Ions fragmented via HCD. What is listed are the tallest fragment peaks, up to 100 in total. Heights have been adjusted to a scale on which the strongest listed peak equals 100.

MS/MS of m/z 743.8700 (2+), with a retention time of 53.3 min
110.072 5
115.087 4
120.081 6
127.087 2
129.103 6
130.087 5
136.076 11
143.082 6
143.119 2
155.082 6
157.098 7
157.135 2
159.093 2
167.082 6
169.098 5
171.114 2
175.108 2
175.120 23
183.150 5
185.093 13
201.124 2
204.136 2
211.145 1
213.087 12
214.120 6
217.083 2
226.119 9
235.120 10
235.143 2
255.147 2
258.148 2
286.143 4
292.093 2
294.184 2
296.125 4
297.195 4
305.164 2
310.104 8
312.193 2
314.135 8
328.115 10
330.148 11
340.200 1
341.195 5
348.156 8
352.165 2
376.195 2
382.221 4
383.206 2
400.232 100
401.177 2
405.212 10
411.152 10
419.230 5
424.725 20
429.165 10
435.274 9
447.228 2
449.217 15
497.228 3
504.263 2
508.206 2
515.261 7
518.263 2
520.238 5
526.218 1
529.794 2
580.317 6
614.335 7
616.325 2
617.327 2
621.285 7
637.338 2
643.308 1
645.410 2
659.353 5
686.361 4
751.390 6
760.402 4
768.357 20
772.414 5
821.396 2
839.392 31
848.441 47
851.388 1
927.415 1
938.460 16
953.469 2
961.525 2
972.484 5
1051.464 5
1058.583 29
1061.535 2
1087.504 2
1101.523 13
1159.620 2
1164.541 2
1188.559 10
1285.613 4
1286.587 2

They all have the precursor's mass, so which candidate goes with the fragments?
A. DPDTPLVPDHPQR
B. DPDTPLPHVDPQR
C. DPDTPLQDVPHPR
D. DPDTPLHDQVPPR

The answer is B, DPDTPLPHVDPQR. Matched b and y ions per candidate: 15 for A, 20 for B, 13 for C and 13 for D.

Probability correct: 99%
Annotation: y1 +R = 175.120; y3 +PQ = 400.232; y4 +D = 515.261; y5 +V = 614.335; y6 +H = 751.390; y6(2+) = 376.195; y7 +P = 848.441; y7(2+) = 424.725; y8 +L = 961.525; y9 +P = 1058.583; y9(2+) = 529.794; y10 +T = 1159.620; y10(2+) = 580.317; y12(2+) +PD = 686.361; b2 +DP = 213.087; b3 +D = 328.115; b4 +T = 429.165; b5 +P = 526.218; b9 = 972.484; b10 +D = 1087.504; y3-H2O = 382.221; y3-NH3 = 383.206; b3-H2O = 310.104; b4-H2O = 411.152; b5-H2O = 508.206; b6-H2O = 621.285; a2 = 185.093; internal PL-CO = 183.150; internal PL = 211.145; internal DT = 217.083; internal PQ = 226.119; internal PH = 235.120; internal TPL-H2O = 294.184; internal PDT-H2O = 296.125; internal TPL = 312.193; internal PDT = 314.135; internal HVD = 352.165; internal PHVD = 449.217; internal PLPHVD = 659.353; imm(H) = 110.072